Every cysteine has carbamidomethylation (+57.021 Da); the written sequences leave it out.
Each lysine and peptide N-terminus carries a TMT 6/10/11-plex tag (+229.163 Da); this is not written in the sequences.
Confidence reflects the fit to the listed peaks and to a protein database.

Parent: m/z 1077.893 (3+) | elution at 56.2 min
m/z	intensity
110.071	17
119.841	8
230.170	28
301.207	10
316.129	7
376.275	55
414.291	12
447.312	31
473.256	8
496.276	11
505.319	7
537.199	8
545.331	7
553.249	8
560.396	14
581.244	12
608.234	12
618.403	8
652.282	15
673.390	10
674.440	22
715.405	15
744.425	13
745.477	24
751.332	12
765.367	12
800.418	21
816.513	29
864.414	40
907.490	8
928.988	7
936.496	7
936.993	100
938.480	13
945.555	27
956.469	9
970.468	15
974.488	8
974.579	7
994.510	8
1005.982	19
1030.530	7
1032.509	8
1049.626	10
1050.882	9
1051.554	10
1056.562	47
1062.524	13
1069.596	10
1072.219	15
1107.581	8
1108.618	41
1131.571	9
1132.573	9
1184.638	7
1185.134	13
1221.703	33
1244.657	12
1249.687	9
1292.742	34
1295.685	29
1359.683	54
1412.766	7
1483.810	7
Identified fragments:
  376.275 y1
  447.312 y2
  560.396 y3
  674.440 y4
  745.477 y5
  816.513 y6
  945.555 y7
  1108.618 y8
  1221.703 y9
  1292.742 y10
  715.405 y11^2+
  936.993 y15^2+
  994.510 y16^2+
  1184.638 y20^2+
  473.256 b2
  751.332 b4
  864.414 b5
  1032.509 b7
  1131.571 b8
  1244.657 b9
  1359.683 b10
  970.468 b15^2+
  1005.982 b16^2+
  1062.524 b17^2+
  1412.766 y11-NH3
  800.418 b5-CH4SO
  1295.685 b10-CH4SO
  1056.562 precursor-CH4SO^3+
  1072.219 precursor-NH3^3+
  316.129 internal-PW[+31.9898]
  496.276 internal-PAVLD
  581.244 internal-PW[+31.9898]AGH
  652.282 internal-PW[+31.9898]AGHA
  110.071 immonium H
  230.170 tag ion
  1132.573 b8 iso1
  1185.134 y20^2+ iso1
Top candidate: NEM[+15.9949]MLPAVLDPW[+31.9898]AGHALYEAANLAK (uncertain) / NEMM[+15.9949]LPAVLDPW[+31.9898]AGHALYEAANLAK (outside chance)
These differ only in where the modification sits.
From protein: Electron transfer flavoprotein subunit beta (DQK91_00990, A0A6P1ZL71)

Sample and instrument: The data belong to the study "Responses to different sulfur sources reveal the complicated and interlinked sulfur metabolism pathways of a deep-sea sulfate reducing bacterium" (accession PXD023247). The sample analysed here came from Oceanidesulfovibrio marinus. Experimental condition: run type: fraction series; strain: CS1; material: cells. Proteins were subjected to digestion with trypsin. Note that the data were acquired on Q Exactive Plus with HCD fragmentation.